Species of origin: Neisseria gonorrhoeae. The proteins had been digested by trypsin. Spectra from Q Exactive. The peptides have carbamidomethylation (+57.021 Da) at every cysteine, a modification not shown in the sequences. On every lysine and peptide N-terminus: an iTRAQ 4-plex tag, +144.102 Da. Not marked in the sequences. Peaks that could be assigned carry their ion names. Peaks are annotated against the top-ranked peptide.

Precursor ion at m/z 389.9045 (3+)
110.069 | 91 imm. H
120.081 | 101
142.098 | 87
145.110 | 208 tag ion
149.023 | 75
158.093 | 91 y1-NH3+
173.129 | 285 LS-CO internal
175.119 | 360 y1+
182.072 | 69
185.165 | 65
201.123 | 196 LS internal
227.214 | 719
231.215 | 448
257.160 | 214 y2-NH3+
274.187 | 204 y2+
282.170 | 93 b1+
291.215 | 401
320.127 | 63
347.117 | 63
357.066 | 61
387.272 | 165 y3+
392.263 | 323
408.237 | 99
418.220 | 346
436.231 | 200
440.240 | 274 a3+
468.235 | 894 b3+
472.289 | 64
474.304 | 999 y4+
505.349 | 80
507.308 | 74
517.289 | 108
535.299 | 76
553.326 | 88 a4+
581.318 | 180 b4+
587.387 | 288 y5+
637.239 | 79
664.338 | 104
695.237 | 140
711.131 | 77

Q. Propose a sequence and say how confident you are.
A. HGEILSLVR (0.99)

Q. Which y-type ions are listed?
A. y1, y2, y3, y4 and y5.

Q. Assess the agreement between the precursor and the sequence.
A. Theory gives m/z 389.9037; the error is then +2.0 ppm.

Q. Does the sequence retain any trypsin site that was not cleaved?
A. Count: 0.

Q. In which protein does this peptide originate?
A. DeoR family transcriptional regulator (glpR, A0AB74EQA2), residues 8 to 16 (other genes whose proteins hold it: 1).